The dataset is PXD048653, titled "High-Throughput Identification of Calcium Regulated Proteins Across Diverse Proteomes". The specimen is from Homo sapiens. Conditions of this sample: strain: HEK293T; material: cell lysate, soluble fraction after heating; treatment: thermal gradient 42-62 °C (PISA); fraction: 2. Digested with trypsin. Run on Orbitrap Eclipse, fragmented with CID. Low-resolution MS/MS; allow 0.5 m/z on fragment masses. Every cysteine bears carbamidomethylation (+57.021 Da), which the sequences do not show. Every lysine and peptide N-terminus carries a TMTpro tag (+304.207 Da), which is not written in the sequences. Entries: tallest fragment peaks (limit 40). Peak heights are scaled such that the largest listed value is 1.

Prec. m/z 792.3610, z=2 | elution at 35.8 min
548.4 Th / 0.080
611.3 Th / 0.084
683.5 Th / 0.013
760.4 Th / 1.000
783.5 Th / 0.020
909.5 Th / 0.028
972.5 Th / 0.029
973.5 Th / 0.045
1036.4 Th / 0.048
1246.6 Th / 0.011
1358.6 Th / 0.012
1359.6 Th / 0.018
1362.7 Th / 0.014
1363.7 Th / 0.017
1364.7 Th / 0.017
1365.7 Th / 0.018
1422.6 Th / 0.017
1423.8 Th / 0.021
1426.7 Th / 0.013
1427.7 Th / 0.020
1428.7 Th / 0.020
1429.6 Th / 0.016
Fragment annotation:
* 548.4 = b3
* 611.3 = y4
* 973.5 = b6
* 1036.4 = y7
* 1246.6 = b8
Peptide candidates: {"GADYM[Oxidation]DCLYR": "90%"}
PTMs: oxidation on M5 | Matched intensity: 17% | From protein: Cullin-2 (CUL2, Q13617) | Protein positions: 97-106